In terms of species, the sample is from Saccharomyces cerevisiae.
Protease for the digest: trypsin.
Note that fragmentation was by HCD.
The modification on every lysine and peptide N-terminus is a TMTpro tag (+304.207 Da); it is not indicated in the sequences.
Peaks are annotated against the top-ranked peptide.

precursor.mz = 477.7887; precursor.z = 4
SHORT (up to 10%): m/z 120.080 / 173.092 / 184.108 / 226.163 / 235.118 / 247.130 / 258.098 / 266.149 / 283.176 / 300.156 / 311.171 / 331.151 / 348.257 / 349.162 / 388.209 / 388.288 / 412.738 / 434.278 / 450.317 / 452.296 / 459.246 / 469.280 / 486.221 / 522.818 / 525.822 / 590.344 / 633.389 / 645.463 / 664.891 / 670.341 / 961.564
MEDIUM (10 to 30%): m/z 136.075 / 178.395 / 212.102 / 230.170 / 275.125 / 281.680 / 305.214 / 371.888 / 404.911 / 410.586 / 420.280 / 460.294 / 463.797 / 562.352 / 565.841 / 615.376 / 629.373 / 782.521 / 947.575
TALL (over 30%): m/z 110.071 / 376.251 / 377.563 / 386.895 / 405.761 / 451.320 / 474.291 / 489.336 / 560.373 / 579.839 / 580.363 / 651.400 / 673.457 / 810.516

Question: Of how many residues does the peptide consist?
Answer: 12 residues long.

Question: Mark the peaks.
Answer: y1 = 451.320, y1(2+) = 226.163, y2 = 580.363, y3 = 651.400, y6 = 961.564, b1 = 376.251, b2 = 489.336, b3 = 560.373, b4 = 673.457, b5 = 810.516, b5(2+) = 405.761, b6 = 947.575, b6(2+) = 474.291, b7(2+) = 522.818, b8(2+) = 579.839, b8(3+) = 386.895, b9(2+) = 629.373, b10(2+) = 664.891, y2-H2O = 562.352, y2-H2O(2+) = 281.680, y3-H2O = 633.389, a1 = 348.257, a4 = 645.463, a5 = 782.521, internal-PN-CO = 184.108, internal-PN = 212.102, internal-HP = 235.118, internal-HH-CO = 247.130, internal-HH = 275.125, internal-VAE = 300.156, internal-PNV = 311.171, internal-HPN = 349.162, internal-IHH = 388.209, internal-AIHH = 459.246, internal-HHPN = 486.221, immonium H = 110.071, intact tag = 305.214

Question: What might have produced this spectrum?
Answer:
* AIAIHHPNVAEK [confident, 99%]

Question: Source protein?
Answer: Protease 1 (P15636, Achromobacter lyticus), residues 349 to 360.

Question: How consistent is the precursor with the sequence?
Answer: Taking 477.7882 as the calculated m/z, the error equals +1.0 ppm.